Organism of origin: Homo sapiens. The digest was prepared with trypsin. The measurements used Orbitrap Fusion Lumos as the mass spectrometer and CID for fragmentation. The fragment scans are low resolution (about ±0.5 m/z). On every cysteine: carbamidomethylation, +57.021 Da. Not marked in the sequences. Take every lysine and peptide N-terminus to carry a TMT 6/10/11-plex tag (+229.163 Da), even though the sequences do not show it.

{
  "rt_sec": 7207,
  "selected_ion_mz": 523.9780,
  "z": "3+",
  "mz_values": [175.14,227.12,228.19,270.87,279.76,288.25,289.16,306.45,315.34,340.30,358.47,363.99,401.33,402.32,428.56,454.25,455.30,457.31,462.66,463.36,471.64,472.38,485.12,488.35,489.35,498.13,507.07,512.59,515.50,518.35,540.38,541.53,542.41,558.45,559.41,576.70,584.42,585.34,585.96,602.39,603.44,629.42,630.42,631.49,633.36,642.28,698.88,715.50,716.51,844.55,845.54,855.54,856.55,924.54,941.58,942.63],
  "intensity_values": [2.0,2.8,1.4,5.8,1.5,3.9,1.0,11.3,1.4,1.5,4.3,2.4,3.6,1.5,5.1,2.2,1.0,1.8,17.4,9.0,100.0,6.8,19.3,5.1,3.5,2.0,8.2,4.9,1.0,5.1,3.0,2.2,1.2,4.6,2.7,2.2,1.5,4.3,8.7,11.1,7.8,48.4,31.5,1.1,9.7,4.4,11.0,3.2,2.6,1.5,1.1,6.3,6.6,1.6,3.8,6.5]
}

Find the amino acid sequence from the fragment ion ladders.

Precursor m/z = 523.9780, charge = 3+, neutral mass = 1568.912 Da.

Beginning at water plus a proton (19.018), read the y ions from the C-terminus:
y1 175.14: +156.12 = R
y2 288.25: +113.11 = L/I
y3 401.33: +113.08 = L/I
y4 488.35: +87.02 = S
y5 602.39: +114.04 = N
y6 715.50: +113.11 = L/I
y7 844.55: +129.05 = E
y8 941.58: +97.03 = P
From the last y ion to the intact peptide (MH+): 628.34 = residues left unassigned

b ions in order from the N-terminus, measured from a proton (1.007):
b2 457.31: +456.30 = a gap consistent with A + R, or L/I + N, or Q + V, after taking off the terminal +229.16
b3 558.45: +101.14 = T
b4 629.42: +70.97 = A
b6 855.54: +226.12 = a gap consistent with E + P, or L/I + L/I

That gives <gap 456.30>TAPELNSLLR; these steps do not settle the rest. L stands for leucine or isoleucine, which have the same mass.

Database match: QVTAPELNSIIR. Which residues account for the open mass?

[TMT6plex]-QV accounts for the 456.30 gap (calc. 456.290).
Total: 1568.909 Da calculated, 1568.912 Da from the precursor.

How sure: almost certain
Identified fragments:
- y1, 175.14
- y2, 288.25
- y3, 401.33
- b2, 457.31
- y8-18(2+) or y8-17(2+), 462.66
- y8(2+), 471.64
- b7(2+), 485.12
- y4, 488.35
- y9(2+), 507.07
- b3-18, 540.38
- b3, 558.45
- y5, 602.39
- b4, 629.42
- b11(2+), 698.88
- y6, 715.50
- y7, 844.55
- b6, 855.54
- y8, 941.58